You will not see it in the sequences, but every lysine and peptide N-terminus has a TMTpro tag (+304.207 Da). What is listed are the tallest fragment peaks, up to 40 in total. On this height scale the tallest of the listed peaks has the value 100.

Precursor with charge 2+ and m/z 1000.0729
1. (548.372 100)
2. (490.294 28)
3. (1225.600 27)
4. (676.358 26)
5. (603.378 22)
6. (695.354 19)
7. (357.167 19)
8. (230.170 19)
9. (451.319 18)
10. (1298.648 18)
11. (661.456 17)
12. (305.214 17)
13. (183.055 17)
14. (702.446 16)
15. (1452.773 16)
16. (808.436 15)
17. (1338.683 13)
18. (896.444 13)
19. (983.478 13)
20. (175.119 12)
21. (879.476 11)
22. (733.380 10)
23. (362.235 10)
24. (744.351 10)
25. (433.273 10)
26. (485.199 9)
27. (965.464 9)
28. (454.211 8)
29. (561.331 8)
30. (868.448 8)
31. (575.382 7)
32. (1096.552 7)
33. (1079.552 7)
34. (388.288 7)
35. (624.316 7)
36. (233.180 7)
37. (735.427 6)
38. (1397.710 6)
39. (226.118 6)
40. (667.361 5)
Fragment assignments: 451.319 [y1], 548.372 [y2], 661.456 [y3], 362.235 [b1], 490.294 [b2], 561.331 [b3], 676.358 [b4], 733.380 [b5], 896.444 [b6], 983.478 [b7], 1096.552 [b8], 1225.600 [b9], 1338.683 [b10], 965.464 [b7-H2O], 868.448 [a6], 305.214 [whole tag]
Top hit: GQADGYSLEILPK (high)
Modifications: only the fixed ones; Chemical formula: C78[13C]14H149N17[15N]4O27; Theoretical neutral mass: 1998.1283 Da; Precursor mass error: +1.5 ppm; Matched intensity: 54%; Bonds covered: 12 of 12; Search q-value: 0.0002; Source protein: Formin-1 (Fmn1, Q05860); Protein positions: 1210-1222; Observed mass: 1998.131 Da

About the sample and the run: The sample was taken from Mus musculus. Conditions of this sample: strain: C57BL/6J; genotype: wild type; mixed in run: ages 6, 15, 24 and 30 months. The proteins had been digested by trypsin. MS used: Orbitrap Fusion Lumos.